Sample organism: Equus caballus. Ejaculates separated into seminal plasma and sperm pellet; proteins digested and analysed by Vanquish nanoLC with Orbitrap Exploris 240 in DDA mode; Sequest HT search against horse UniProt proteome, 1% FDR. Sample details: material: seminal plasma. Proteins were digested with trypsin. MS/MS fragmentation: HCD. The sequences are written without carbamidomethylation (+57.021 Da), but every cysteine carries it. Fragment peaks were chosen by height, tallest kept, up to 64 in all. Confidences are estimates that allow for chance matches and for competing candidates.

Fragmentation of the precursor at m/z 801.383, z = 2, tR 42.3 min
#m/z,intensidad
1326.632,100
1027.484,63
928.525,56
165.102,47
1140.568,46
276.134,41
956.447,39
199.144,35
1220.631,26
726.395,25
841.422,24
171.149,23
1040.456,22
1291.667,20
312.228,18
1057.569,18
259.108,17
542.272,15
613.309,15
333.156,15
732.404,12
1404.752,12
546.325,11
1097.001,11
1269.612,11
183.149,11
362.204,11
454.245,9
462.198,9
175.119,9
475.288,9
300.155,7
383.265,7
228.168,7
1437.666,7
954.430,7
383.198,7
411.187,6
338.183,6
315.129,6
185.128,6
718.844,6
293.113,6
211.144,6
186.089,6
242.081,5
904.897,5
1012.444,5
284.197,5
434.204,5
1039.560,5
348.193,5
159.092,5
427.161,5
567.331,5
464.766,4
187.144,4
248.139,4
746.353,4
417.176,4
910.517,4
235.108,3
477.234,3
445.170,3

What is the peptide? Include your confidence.
FQGELADDLAGFYR
Confidence in the match: confident, 99%

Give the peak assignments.
1326.632: y12
1027.484: y9
1140.568: y10
276.134: b2
956.447: y8
726.395: y6
841.422: y7
259.108: b2-NH3
542.272: y4
613.309: y5
333.156: b3
1269.612: y11
462.198: b4
175.119: y1
300.155: GEL internal
1437.666: y13-NH3
338.183: y2
315.129: QGE internal
185.128: LA internal
718.844: y13-H2O++
186.089: QG internal
434.204: a4
248.139: a2
445.170: b4-NH3

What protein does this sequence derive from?
Aminopeptidase (LOC111767504, A0A3Q2KXH2), residues 180 to 193; it is shared, with other genes numbering 11.

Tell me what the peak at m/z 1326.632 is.
That peak, m/z 1326.632, is y12: the last 12 residues (GELADDLAGFYR), charge 1+.

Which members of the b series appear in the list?
b2, b3 and b4.